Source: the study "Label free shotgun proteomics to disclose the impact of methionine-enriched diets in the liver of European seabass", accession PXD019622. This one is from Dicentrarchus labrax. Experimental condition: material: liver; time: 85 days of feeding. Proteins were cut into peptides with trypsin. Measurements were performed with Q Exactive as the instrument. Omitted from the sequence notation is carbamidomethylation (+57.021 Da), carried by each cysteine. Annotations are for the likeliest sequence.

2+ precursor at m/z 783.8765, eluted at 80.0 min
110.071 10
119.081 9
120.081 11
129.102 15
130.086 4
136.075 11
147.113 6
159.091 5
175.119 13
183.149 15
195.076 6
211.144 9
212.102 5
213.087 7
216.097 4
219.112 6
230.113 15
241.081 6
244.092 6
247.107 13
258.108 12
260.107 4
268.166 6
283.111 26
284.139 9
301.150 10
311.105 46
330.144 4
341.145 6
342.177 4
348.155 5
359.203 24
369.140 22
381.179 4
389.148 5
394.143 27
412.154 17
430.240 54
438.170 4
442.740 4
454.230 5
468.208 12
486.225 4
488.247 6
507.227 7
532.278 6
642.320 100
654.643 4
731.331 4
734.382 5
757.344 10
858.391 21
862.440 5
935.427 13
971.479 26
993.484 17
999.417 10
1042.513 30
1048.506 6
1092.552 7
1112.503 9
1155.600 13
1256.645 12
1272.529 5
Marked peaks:
175.119  y1 +R
359.203  y3 +PS
430.240  y4 +A
642.320  y6 +PD
757.344  y7 +D
858.391  y8 +T
971.479  y9 +L
1042.513  y10 +A
1155.600  y11 +L
1256.645  y12 +T
311.105  b2 +M[+15.9949]Y
412.154  b3 +T
342.177  y3-NH3
247.107  b2-CH4SO
348.155  b3-CH4SO
394.143  b3-H2O
507.227  b4-H2O
532.278  b5-CH4SO
283.111  a2
213.087  DP internal
381.179  PDAP internal
468.208  PDAPS internal
136.075  immonium Y
Proposed peptide: M[+15.9949]YTLALTDPDAPSR
Match confidence: 99%
Elemental formula: C67H107N17O24S
Bonds covered: 10 of 13
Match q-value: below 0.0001
Organism: Dicentrarchus labrax
Stretches of unproven order: M1-Y2, P9-D10, P12-S13